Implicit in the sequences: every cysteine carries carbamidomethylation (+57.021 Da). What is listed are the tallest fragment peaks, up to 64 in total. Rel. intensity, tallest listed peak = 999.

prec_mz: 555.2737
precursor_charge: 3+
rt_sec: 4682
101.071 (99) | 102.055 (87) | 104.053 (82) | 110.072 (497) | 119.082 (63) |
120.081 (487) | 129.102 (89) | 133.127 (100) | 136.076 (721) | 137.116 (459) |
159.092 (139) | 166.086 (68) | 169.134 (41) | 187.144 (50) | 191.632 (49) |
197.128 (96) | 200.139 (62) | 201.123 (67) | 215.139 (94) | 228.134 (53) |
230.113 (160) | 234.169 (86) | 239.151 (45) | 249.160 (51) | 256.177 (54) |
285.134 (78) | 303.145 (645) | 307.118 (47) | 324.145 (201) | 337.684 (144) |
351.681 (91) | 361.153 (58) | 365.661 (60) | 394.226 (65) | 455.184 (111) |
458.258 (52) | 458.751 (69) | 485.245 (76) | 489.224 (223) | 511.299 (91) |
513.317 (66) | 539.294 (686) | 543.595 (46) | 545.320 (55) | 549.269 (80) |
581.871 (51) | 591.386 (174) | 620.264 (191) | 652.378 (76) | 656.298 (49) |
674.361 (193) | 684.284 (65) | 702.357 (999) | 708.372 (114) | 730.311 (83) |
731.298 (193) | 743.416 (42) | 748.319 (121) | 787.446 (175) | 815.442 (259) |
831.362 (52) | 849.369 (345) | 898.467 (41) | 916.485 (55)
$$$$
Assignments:
m/z 166.086: y1 +F
m/z 303.145: y2 +H
m/z 489.224: y3 +W
m/z 620.264: y4 +M
m/z 748.319: y5 +Q
m/z 849.369: y6 +T
m/z 256.177: b2 +VR
m/z 539.294: b5 +GPE
m/z 702.357: b6 +Y
m/z 351.681: b6 2+
m/z 815.442: b7 +L
m/z 916.485: b8 +T
m/z 458.751: b8 2+
m/z 285.134: y2-H2O
m/z 731.298: y5-NH3
m/z 831.362: y6-H2O
m/z 239.151: b2-NH3
m/z 120.081: b2-NH3 2+
m/z 511.299: a5
m/z 674.361: a6
m/z 787.446: a7
m/z 549.269: precursor-H2O 3+
m/z 187.144: LT-CO internal
m/z 197.128: LT-H2O internal
m/z 215.139: LT internal
m/z 230.113: TQ internal
m/z 324.145: WH internal
m/z 361.153: TQM internal
m/z 455.184: MWH internal
m/z 101.071: Q immonium
m/z 102.055: E immonium
m/z 104.053: M immonium
m/z 110.072: H immonium
m/z 136.076: Y immonium
m/z 159.092: W immonium
Call: VRGPEYLTQMWHF
Chance of being right: 99%
Molecular formula: C78H110N20O19S; Calculated monoisotopic mass: 1662.7977 Da; Precursor error: +1.0 ppm; Matched intensity: 76%; Cleavages seen: 9 of 12; Measured neutral mass: 1662.799 Da

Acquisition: Taxon: Homo sapiens. Sample conditions: extract: whole proteome; method: triplex SILAC (light/medium/heavy), basic reversed-phase fractionation, Q Exactive; silac mix: light DMSO, medium lenalidomide 1 uM, heavy lenalidomide 10 uM; fraction: 01. Fragmentation mode: HCD.